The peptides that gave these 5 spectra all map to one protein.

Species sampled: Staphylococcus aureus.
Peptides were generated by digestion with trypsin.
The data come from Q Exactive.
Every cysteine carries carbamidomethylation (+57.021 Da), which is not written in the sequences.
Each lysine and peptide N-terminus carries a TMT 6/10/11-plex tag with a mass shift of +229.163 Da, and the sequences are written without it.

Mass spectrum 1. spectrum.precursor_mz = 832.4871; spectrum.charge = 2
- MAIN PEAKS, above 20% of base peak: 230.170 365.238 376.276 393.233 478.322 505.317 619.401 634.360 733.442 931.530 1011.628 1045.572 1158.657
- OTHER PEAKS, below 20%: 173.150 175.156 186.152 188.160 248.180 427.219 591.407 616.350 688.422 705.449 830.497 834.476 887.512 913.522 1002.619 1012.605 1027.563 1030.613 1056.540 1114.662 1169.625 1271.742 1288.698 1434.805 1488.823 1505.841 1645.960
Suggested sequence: YIINPTVEEK [0.99]
Peak assignments:
376.276	y1
505.317	y2
634.360	y3
834.476	y5
1045.572	y7
1158.657	y8
1271.742	y9
393.233	b1
619.401	b3
733.442	b4
830.497	b5
1030.613	b7
1288.698	b9
616.350	y3-H2O
1027.563	y7-H2O
1012.605	b7-H2O
365.238	a1
478.322	a2
591.407	a3
705.449	a4
1002.619	a7
427.219	int(PTVE)
230.170	intact tag

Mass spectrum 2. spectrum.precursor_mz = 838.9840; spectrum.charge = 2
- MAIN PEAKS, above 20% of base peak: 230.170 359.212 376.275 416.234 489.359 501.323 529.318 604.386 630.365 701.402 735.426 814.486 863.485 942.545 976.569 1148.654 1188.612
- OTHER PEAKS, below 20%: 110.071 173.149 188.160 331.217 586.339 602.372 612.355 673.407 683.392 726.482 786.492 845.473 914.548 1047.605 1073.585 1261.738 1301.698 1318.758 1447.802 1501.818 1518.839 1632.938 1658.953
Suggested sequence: EGITAIQMDIK [0.99]
Peak assignments:
376.275	y1
489.359	y2
604.386	y3
735.426	y4
863.485	y5
976.569	y6
1047.605	y7
1148.654	y8
1261.738	y9
1318.758	y10
359.212	b1
416.234	b2
529.318	b3
630.365	b4
701.402	b5
814.486	b6
942.545	b7
1073.585	b8
1188.612	b9
1301.698	b10
845.473	y5-H2O
612.355	b4-H2O
683.392	b5-H2O
331.217	a1
501.323	a3
602.372	a4
673.407	a5
786.492	a6
914.548	a7
230.170	intact tag

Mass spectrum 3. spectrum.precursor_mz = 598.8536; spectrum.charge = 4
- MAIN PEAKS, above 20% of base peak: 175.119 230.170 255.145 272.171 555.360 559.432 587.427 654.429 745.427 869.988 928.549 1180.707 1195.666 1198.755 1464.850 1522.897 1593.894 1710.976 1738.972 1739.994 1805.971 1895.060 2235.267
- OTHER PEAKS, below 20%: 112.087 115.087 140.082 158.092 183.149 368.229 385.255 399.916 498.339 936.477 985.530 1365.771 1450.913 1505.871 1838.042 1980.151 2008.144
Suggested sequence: KPDEIRPLDSEVGILPR [0.99]
Peak assignments:
175.119	y1
272.171	y2
385.255	y3
498.339	y4
555.360	y5
654.429	y6
985.530	y9
1195.666	y11
1464.850	y13
1593.894	y14
1805.971	y16
587.427	b1
928.549	b4
399.916	b6 3+
1522.897	b9
1738.972	b11
869.988	b11 2+
1838.042	b12
1895.060	b13
2008.144	b14
158.092	y1-NH3
255.145	y2-NH3
368.229	y3-NH3
1180.707	b6-NH3
1505.871	b9-NH3
559.432	a1
1710.976	a11
1980.151	a14
112.087	imm R-NH3
230.170	intact tag

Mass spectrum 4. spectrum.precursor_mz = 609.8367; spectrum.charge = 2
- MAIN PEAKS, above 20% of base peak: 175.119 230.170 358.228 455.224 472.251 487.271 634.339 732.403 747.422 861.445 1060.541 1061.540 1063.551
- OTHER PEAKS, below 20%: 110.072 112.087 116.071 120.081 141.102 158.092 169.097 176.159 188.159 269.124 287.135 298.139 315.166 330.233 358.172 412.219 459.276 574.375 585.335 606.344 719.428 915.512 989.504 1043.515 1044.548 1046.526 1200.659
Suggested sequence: QEFIPAER [0.99]
Peak assignments:
175.119	y1
472.251	y4
585.335	y5
732.403	y6
861.445	y7
358.228	b1
487.271	b2
634.339	b3
747.422	b4
915.512	b6
1044.548	b7
158.092	y1-NH3
287.135	y2-NH3
358.172	y3-NH3
455.224	y4-NH3
330.233	a1
459.276	a2
606.344	a3
719.428	a4
141.102	int(PA-CO)
169.097	int(PA)
298.139	int(PAE)
112.087	imm R-NH3
120.081	imm F
230.170	intact tag

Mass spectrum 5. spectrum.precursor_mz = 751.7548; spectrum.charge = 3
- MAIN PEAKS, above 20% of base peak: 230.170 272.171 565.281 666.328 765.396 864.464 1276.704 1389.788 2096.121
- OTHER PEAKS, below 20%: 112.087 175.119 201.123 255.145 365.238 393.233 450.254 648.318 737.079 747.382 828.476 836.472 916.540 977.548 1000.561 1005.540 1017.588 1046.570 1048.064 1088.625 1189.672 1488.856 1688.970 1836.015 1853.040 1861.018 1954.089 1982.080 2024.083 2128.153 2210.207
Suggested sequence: YGDTVVLSTATASKEPR [0.99]
Peak assignments:
175.119	y1
272.171	y2
916.540	y6
1017.588	y7
1088.625	y8
1189.672	y9
1276.704	y10
1389.788	y11
1488.856	y12
1688.970	y14
1861.018	y16
393.233	b1
450.254	b2
565.281	b3
666.328	b4
765.396	b5
864.464	b6
977.548	b7
1853.040	b14
1982.080	b15
255.145	y2-NH3
828.476	y5-NH3
1000.561	y7-NH3
836.472	y14-NH3 2+
648.318	b4-H2O
747.382	b5-H2O
1046.570	b8-H2O
1836.015	b14-NH3
365.238	a1
1954.089	a15
201.123	int(TV)
112.087	imm R-NH3
230.170	intact tag

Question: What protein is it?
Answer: Polyribonucleotide nucleotidyltransferase (pnp, Q99UJ8).

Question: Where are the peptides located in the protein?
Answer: YGDTVVLSTATASKEPR (36-52), YIINPTVEEK (161-170), QEFIPAER (231-238), KPDEIRPLDSEVGILPR (324-340), EGITAIQMDIK (504-514).

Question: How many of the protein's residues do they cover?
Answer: A total of 63 of 698 residues (9%).